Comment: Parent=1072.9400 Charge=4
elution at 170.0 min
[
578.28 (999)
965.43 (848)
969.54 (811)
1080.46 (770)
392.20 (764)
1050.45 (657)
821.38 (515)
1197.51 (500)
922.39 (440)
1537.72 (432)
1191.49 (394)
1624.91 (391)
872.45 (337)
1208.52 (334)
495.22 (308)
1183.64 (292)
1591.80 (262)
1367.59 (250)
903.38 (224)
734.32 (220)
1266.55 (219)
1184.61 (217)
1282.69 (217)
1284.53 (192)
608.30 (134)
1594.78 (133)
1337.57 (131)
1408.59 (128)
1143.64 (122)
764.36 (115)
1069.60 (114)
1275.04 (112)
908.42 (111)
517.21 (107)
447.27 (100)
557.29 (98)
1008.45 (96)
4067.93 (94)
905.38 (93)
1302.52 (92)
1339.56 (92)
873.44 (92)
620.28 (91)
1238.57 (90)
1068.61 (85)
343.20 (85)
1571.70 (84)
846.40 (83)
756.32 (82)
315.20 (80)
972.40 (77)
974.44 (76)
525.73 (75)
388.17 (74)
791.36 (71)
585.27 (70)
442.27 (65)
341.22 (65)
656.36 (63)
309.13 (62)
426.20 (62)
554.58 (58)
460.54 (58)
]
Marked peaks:
- 392.20: y3
- 517.21: b9-NH3(2+)
- 525.73: b9(2+)
- 578.28: y4
- 620.28: b5
- 734.32: b6
- 764.36: y5
- 821.38: y6
- 905.38: b8-NH3
- 908.42: y7
- 922.39: b8
- 965.43: y8
- 1050.45: b9
- 1080.46: y9
- 1191.49: y10-NH3
- 1197.51: b10
- 1208.52: y10
- 1266.55: b11-H2O
- 1275.04: b21(2+)
- 1284.53: b11
- 1337.57: y11
- 1367.59: b12-H2O
- 1408.59: y12
- 1571.70: b13
Proposed sequence: FFTSHNGMQFSTWDNDNDKFEGNC[Carbamidomethyl]AEQDGSGWWMNK selected as M+1 (80%); else FFTSHNGMQFSTWDNDNDKFEGN[Deamidated]C[Carbamidomethyl]AEQDGSGWWMNK (5%); else something unlisted (15%)
From protein: Fibrinogen gamma chain (FGG, P02679); Location: 329-364; Taxon: Homo sapiens; Precursor neutral mass: 4287.731 Da (M+1 peak)

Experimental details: Organism: Homo sapiens. Experimental condition: material: colon mucosa biopsy (sigmoid); clinical group: ulcerative colitis (non-inflamed tissue); method: nanoLC C18, Q Exactive Plus, positive DDA, label-free. The protease used was trypsin. Note that fragmentation was by HCD.